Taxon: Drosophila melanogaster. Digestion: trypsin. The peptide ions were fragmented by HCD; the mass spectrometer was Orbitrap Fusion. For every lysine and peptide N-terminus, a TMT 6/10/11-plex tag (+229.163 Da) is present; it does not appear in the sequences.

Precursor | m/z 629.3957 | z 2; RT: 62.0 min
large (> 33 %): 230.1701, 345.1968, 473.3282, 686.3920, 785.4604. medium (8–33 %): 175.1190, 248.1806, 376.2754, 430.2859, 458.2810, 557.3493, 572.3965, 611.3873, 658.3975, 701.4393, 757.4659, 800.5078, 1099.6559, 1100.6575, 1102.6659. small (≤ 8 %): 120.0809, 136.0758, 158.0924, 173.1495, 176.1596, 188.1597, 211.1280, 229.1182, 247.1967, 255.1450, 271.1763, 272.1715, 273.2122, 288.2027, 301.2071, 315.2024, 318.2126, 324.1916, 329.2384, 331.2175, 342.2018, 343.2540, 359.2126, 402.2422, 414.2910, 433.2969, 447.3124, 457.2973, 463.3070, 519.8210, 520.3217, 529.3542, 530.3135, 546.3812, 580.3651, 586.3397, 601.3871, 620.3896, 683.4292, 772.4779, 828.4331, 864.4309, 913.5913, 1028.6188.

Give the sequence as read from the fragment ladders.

The precursor appears at m/z 629.3957 with charge 2+; its neutral mass is 1256.777 Da.

The y ladder begins at 19.018 (water plus a proton) and is read from the C-terminus:
y1 376.2754: +357.2576 = K(+229.16)
y2 473.3282: +97.0528 = P
y3 572.3965: +99.0683 = V
y4 701.4393: +129.0428 = E
y5 800.5078: +99.0685 = V
y6 913.5913: +113.0835 = L/I
Remainder from the last y ion to MH+: 344.19 = D with the terminal +229.16

b series from the N-terminal end, starting value H+ (1.007):
b1 345.1968: +344.1895 = D with the terminal +229.16
b2 458.2810: +113.0842 = L/I
b3 557.3493: +99.0683 = V
b4 686.3920: +129.0427 = E
b5 785.4604: +99.0684 = V
Step from the final b ion to the whole peptide (MH+ - H2O): 454.31 = perhaps K(+229.16) + P (order unknown)

The sequence assigned to this spectrum is DIVEVPK, and its computed mass is 1256.775 Da. The mass differences alone cannot distinguish L from I.

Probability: 99%
Peak labels: 229.1182 is int VE, 230.1701 is tag ion, 324.1916 is int IVE-H2O, 342.2018 is int IVE, 345.1968 is b(1), 376.2754 is y(1), 430.2859 is a(2), 457.2973 is y(6) 2+, 458.2810 is b(2), 473.3282 is y(2), 529.3542 is a(3), 557.3493 is b(3), 572.3965 is y(3), 620.3896 is parent-H2O 2+, 658.3975 is a(4), 683.4292 is y(4)-H2O, 686.3920 is b(4), 701.4393 is y(4), 757.4659 is a(5), 785.4604 is b(5), 800.5078 is y(5), 913.5913 is y(6)